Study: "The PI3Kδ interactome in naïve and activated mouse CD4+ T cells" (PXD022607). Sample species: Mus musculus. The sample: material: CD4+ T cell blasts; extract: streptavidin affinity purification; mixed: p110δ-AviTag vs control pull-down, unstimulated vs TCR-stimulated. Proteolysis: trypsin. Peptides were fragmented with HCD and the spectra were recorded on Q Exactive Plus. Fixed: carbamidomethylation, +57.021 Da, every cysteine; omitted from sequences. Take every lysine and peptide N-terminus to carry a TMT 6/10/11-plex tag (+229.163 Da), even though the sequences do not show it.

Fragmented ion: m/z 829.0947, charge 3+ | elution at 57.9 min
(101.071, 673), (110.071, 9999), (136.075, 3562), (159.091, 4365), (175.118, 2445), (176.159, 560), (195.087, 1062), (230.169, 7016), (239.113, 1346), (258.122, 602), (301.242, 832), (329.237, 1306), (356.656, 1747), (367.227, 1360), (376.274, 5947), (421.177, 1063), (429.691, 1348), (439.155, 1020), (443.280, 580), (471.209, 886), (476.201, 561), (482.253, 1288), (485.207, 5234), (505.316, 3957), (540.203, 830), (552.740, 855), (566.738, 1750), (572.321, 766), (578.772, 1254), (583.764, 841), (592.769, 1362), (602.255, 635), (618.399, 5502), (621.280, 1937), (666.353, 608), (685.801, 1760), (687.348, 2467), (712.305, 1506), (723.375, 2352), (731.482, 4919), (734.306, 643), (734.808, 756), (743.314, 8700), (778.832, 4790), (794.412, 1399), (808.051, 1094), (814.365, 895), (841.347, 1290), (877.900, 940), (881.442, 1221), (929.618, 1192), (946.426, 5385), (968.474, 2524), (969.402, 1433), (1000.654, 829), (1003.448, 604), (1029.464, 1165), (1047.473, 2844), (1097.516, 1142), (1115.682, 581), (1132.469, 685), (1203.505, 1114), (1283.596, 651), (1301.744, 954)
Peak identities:
immonium H	110.071
internal HG	195.087
intact tag	230.169
internal TH	239.113
a1	301.242
b1	329.237
y1	376.274
internal HGED	439.155
b2	443.280
y2	505.316
b3	572.321
b9-H2O²⁺	583.764
b9²⁺	592.769
y3	618.399
b10²⁺	621.280
b11²⁺	685.801
b4	687.348
y4	731.482
b12-H2O²⁺	734.306
b12-H2O²⁺ isotope	734.808
b12²⁺	743.314
b13²⁺	778.832
b6-NH3	814.365
b15²⁺	877.900
y6	929.618
b7	946.426
y7	1000.654
b8-H2O	1029.464
b8	1047.473
y8	1115.682
y10	1301.744
Peptide: VNEDSGDTHGEDAVVILEK
Confidence in the match: 0.99
Close rivals: none
Mods: only the fixed ones; Chemical formula: C100[13C]8H175N25[15N]2O39; Calculated monoisotopic mass: 2484.2750 Da; Mass error: -5.1 ppm; Matched intensity: 63%; Bond coverage: 15 of 18; Source protein: m7GpppX diphosphatase (Dcps, Q9DAR7); Protein's organism: Mus musculus